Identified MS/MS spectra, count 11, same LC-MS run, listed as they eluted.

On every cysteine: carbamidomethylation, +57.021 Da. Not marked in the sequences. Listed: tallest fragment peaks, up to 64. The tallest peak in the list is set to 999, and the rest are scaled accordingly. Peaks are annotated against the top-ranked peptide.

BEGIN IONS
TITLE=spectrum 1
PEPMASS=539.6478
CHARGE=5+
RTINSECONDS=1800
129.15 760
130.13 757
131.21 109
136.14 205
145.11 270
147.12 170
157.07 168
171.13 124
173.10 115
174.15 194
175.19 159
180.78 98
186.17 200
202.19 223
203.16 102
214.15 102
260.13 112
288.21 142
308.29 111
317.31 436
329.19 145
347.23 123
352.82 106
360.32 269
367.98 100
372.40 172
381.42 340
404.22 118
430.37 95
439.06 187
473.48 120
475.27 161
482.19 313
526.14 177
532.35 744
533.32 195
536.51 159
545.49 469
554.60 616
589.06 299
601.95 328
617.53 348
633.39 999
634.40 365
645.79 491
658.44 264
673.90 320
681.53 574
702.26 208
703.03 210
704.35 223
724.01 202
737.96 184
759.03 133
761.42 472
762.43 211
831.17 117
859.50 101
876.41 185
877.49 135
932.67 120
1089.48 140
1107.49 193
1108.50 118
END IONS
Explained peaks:
m/z 147.12: y1
m/z 360.32: y3
m/z 180.78: y3++
m/z 475.27: y4
m/z 532.35: y5
m/z 633.39: y6
m/z 317.31: y6++
m/z 761.42: y8
m/z 381.42: y8++
m/z 876.41: y9
m/z 482.19: y10++
m/z 1107.49: y12
m/z 554.60: y12++
m/z 703.03: y20+++
m/z 129.15: b2
m/z 186.17: b3
m/z 681.53: b14++
m/z 737.96: b15++
m/z 759.03: y16-H2O++
m/z 352.82: y7++ or b9++
m/z 704.35: b9 or y7
m/z 136.14: immonium Y
m/z 533.32: y5 13C
m/z 634.40: y6 13C
m/z 762.43: y8 13C
m/z 1108.50: y12 13C
First choice: AGGSGGSDDHRYSNLIGSSDGATGDRGK
Assignment confidence: 99%

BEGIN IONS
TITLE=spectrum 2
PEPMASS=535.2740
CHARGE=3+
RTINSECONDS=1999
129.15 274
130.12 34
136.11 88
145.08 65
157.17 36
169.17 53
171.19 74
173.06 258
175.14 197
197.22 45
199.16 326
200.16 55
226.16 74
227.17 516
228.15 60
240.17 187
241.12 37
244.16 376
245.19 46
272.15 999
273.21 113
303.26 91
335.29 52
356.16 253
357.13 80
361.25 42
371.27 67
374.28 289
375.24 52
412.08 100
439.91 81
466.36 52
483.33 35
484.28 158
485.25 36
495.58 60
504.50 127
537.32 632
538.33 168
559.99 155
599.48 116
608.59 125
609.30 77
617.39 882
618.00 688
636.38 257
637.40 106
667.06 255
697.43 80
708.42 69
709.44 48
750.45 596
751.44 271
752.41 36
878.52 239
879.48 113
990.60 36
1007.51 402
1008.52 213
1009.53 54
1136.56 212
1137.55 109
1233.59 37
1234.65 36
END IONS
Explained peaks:
m/z 175.14: y1
m/z 303.26: y2
m/z 374.28: y3
m/z 537.32: y4
m/z 636.38: y5
m/z 750.45: y6
m/z 878.52: y7
m/z 439.91: y7++
m/z 1007.51: y8
m/z 504.50: y8++
m/z 1136.56: y9
m/z 1233.59: y10
m/z 617.39: y10++
m/z 412.08: y10+++
m/z 667.06: y11++
m/z 173.06: b2
m/z 272.15: b3
m/z 371.27: b4
m/z 157.17: y1-H2O
m/z 356.16: y3-H2O
m/z 990.60: y8-NH3
m/z 559.99: y9-H2O++
m/z 145.08: a2
m/z 244.16: a3
m/z 136.11: immonium Y
m/z 357.13: y3-H2O 13C
m/z 375.24: y3 13C
m/z 538.33: y4 13C
m/z 637.40: y5 13C
m/z 751.44: y6 13C
m/z 879.48: y7 13C
m/z 1008.52: y8 13C
m/z 1137.55: y9 13C
m/z 1234.65: y10 13C
First choice: DGVVPEEKNVYAQR
Assignment confidence: 99%

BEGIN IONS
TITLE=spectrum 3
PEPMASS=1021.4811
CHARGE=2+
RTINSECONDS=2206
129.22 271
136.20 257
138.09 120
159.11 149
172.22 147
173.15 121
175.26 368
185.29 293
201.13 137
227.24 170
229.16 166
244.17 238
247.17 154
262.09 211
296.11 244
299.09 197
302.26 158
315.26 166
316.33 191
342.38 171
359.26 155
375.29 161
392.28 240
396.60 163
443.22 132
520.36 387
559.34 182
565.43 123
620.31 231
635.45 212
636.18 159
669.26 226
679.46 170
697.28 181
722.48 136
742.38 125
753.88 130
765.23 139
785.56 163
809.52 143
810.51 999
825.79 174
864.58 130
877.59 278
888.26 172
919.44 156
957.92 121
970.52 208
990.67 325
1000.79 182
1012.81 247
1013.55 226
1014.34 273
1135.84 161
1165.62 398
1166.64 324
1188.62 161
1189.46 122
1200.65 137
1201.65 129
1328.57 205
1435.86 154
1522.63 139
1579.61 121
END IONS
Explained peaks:
m/z 175.26: y1
m/z 392.28: y3
m/z 679.46: y6
m/z 1165.62: y10
m/z 1328.57: y11
m/z 244.17: b2
m/z 520.36: b4
m/z 877.59: b7
m/z 1200.65: b10
m/z 375.29: y3-NH3
m/z 227.24: b2-NH3
m/z 559.34: b5-H2O
m/z 1012.81: p-H2O++
m/z 136.20: immonium Y
m/z 1166.64: y10 13C
m/z 1201.65: b10 13C
First choice: SRFEGHYPILYTGECGR
Assignment confidence: 99%

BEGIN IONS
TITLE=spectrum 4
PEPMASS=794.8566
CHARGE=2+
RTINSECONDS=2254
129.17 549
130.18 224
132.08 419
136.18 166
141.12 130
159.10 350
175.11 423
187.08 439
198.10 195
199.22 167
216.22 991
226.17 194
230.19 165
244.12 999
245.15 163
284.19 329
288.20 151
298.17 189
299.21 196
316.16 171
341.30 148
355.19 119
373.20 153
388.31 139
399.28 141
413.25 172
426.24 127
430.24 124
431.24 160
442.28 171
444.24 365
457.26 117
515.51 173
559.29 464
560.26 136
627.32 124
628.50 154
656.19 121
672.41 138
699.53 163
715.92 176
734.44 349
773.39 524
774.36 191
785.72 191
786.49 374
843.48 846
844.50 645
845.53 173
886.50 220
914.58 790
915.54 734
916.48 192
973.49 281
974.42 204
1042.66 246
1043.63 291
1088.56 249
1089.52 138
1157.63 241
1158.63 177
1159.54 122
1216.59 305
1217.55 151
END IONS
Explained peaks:
m/z 284.19: y2
m/z 444.24: y3
m/z 559.29: y4
m/z 672.41: y5
m/z 773.39: y6
m/z 886.50: y7
m/z 973.49: y8
m/z 1088.56: y9
m/z 1159.54: y10
m/z 1216.59: y11
m/z 244.12: b2
m/z 373.20: b3
m/z 430.24: b4
m/z 129.17: y1-H2O
m/z 426.24: y3-H2O
m/z 226.17: b2-H2O
m/z 355.19: b3-H2O
m/z 216.22: a2
m/z 159.10: immonium W
m/z 560.26: y4 13C
m/z 774.36: y6 13C
m/z 974.42: y8 13C
m/z 1089.52: y9 13C
m/z 1217.55: y11 13C
First choice: GWEGADSITIDCHK
Assignment confidence: 99%

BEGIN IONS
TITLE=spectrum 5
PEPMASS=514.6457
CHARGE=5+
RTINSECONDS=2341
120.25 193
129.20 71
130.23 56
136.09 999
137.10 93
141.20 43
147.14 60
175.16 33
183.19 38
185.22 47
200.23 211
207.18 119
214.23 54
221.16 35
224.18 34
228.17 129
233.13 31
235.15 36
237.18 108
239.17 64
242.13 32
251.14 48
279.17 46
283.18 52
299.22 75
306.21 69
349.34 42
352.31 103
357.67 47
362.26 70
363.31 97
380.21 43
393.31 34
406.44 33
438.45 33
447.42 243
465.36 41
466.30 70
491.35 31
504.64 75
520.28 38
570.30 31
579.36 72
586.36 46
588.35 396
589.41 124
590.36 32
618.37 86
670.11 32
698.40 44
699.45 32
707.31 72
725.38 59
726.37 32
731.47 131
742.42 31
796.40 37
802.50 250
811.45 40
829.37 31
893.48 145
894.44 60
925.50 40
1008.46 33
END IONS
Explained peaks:
m/z 147.14: y1
m/z 362.26: y3
m/z 491.35: y4
m/z 588.35: y5
m/z 363.31: y6++
m/z 796.40: y7
m/z 893.48: y8
m/z 447.42: y8++
m/z 1008.46: y9
m/z 586.36: y10++
m/z 352.31: b3
m/z 465.36: b4
m/z 579.36: b5
m/z 742.42: b6
m/z 829.37: b7
m/z 811.45: b7-H2O
m/z 120.25: immonium F
m/z 136.09: immonium Y
m/z 589.41: y5 13C
m/z 894.44: y8 13C
First choice: LTHLNYSFYGTTYDPAHPENTK
Assignment confidence: 99%

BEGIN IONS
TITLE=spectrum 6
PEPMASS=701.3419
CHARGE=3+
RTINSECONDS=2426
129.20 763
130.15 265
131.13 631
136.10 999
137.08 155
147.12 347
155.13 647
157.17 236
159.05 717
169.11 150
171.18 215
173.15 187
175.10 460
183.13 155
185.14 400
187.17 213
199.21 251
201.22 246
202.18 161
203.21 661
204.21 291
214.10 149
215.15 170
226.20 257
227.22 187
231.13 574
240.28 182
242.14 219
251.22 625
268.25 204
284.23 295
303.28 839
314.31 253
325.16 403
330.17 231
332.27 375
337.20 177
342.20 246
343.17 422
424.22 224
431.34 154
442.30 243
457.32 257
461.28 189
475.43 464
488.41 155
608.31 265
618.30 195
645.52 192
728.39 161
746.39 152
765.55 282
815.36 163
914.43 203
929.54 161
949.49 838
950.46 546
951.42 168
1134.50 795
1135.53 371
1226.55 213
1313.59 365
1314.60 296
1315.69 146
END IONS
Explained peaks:
m/z 147.12: y1
m/z 332.27: y3
m/z 461.28: y4
m/z 608.31: y5
m/z 949.49: y8
m/z 475.43: y8++
m/z 1226.55: y11
m/z 1313.59: y12
m/z 159.05: b2
m/z 129.20: y1-H2O
m/z 187.17: y2-NH3
m/z 314.31: y3-H2O
m/z 242.14: b3-H2O
m/z 343.17: b4-H2O
m/z 442.30: b5-H2O
m/z 131.13: a2
m/z 136.10: immonium Y
m/z 950.46: y8 13C
m/z 1314.60: y12 13C
First choice: SATTVMVVSGGYPEDFEKGK
Assignment confidence: 90%

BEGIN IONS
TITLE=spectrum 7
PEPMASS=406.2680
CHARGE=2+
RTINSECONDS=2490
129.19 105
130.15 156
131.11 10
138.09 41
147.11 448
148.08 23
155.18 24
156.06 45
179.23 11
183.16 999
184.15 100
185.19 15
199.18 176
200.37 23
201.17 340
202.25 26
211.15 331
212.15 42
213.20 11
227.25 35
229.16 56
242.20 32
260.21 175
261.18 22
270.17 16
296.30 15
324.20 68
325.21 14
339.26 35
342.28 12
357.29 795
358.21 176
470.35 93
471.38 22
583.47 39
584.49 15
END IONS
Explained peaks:
m/z 147.11: y1
m/z 260.21: y2
m/z 357.29: y3
m/z 470.35: y4
m/z 583.47: y5
m/z 229.16: b2
m/z 129.19: y1-H2O
m/z 130.15: y1-NH3
m/z 242.20: y2-H2O
m/z 339.26: y3-H2O
m/z 211.15: b2-H2O
m/z 324.20: b3-H2O
m/z 201.17: a2
m/z 358.21: y3 13C
m/z 471.38: y4 13C
m/z 584.49: y5 13C
First choice: EVLIPIK
Assignment confidence: 99%

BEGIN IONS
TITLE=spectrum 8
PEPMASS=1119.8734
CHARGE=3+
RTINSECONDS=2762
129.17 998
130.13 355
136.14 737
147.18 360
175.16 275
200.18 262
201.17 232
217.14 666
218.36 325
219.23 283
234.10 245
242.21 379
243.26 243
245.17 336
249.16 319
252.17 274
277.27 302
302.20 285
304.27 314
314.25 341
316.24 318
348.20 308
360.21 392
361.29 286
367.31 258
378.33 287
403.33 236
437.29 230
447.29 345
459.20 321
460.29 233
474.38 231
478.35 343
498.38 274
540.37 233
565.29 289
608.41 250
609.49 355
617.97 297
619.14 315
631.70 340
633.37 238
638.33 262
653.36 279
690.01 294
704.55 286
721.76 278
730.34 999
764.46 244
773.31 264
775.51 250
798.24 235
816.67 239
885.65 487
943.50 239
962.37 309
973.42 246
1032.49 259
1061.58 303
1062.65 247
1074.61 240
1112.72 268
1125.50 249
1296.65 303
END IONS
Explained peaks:
m/z 175.16: y1
m/z 304.27: y2
m/z 704.55: y6
m/z 962.37: y8
m/z 1061.58: y9
m/z 245.17: b2
m/z 316.24: b3
m/z 403.33: b4
m/z 653.36: b6
m/z 1125.50: b10
m/z 498.38: b5-H2O
m/z 217.14: a2 or y3++
m/z 136.14: immonium Y
m/z 1062.65: y9 13C
First choice: MIASLHDENNHITIPGFYDKVEELSAEER
Assignment confidence: 90%

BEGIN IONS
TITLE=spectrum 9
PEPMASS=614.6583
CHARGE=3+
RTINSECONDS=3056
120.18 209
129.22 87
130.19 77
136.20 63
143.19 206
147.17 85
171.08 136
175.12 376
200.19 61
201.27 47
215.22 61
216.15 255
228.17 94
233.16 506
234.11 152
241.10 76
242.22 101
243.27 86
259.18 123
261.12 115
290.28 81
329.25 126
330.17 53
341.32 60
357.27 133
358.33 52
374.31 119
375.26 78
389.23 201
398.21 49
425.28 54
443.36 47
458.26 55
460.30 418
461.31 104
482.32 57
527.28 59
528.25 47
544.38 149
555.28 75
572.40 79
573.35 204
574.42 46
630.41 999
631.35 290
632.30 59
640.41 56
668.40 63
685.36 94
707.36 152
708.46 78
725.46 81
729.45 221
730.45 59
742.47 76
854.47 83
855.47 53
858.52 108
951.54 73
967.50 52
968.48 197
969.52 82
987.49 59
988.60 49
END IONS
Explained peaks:
m/z 175.12: y1
m/z 290.28: y2
m/z 389.23: y3
m/z 460.30: y4
m/z 573.35: y5
m/z 630.41: y6
m/z 729.45: y7
m/z 858.52: y8
m/z 987.49: y9
m/z 216.15: b2
m/z 329.25: b3
m/z 458.26: b4
m/z 572.40: b5
m/z 685.36: b6
m/z 742.47: b7
m/z 443.36: y4-NH3
m/z 668.40: b6-NH3
m/z 725.46: b7-NH3
m/z 967.50: b9-NH3
m/z 461.31: y4 13C
m/z 574.42: y5 13C
m/z 631.35: y6 13C
m/z 730.45: y7 13C
First choice: TNIENIGLEEVGIAVDR
Assignment confidence: 99%

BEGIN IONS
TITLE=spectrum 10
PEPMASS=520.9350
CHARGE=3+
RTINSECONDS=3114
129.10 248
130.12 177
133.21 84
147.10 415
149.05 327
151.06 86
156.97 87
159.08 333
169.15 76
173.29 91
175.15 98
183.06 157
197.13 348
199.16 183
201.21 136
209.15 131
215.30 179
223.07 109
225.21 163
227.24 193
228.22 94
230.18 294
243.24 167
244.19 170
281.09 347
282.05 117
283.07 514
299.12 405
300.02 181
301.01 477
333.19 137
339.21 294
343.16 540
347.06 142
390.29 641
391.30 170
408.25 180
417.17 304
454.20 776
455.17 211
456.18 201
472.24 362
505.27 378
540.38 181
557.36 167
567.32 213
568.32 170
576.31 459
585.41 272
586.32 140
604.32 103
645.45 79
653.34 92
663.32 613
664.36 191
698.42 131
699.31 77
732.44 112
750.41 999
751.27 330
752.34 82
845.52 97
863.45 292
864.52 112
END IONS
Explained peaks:
m/z 147.10: y1
m/z 333.19: y2
m/z 390.29: y3
m/z 505.27: y4
m/z 576.31: y5
m/z 663.32: y6
m/z 750.41: y7
m/z 863.45: y8
m/z 243.24: b2
m/z 472.24: b4
m/z 585.41: b5
m/z 698.42: b6
m/z 129.10: y1-H2O
m/z 645.45: y6-H2O
m/z 339.21: b3-H2O
m/z 454.20: b4-H2O
m/z 567.32: b5-H2O
m/z 557.36: a5
m/z 159.08: immonium W
m/z 391.30: y3 13C
m/z 664.36: y6 13C
m/z 699.31: b6 13C
m/z 751.27: y7 13C
m/z 864.52: y8 13C
First choice: ELNDLLLSSADGWK
Assignment confidence: 99%

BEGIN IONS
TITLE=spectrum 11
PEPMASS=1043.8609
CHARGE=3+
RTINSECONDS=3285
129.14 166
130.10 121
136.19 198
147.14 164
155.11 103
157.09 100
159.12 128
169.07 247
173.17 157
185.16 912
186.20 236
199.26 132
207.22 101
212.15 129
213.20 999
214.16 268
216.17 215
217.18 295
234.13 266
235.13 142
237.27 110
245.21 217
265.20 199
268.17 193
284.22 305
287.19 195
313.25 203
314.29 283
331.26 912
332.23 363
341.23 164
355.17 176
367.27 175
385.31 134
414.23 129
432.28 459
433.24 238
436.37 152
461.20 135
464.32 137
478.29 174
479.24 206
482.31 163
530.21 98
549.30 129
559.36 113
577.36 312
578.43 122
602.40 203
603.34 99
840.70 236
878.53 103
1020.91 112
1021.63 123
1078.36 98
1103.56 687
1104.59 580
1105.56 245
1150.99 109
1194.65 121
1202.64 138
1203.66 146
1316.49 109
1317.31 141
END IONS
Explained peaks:
m/z 147.14: y1
m/z 234.13: y2
m/z 331.26: y3
m/z 432.28: y4
m/z 602.40: y6
m/z 1103.56: y10
m/z 1202.64: y11
m/z 840.70: y15++
m/z 1316.49: y24++
m/z 213.20: b2
m/z 284.22: b3
m/z 385.31: b4
m/z 129.14: y1-H2O
m/z 216.17: y2-H2O
m/z 313.25: y3-H2O
m/z 414.23: y4-H2O
m/z 367.27: b4-H2O
m/z 482.31: b5-NH3
m/z 185.16: a2
m/z 136.19: immonium Y
m/z 159.12: immonium W
m/z 603.34: y6 13C
m/z 1104.59: y10 13C
First choice: VLATNPFSYLSAGEPGWHVPEQFGITPSK
Assignment confidence: 90%

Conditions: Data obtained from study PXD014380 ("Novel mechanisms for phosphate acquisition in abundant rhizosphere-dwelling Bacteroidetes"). Material from Flavobacterium sp. 316 was analysed. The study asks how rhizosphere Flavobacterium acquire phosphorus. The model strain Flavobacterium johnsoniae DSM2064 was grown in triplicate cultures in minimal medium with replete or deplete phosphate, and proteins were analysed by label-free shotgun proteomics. Cleaved with trypsin. Spectra from Orbitrap Fusion ETD. Fragment m/z values are accurate only to about 0.5.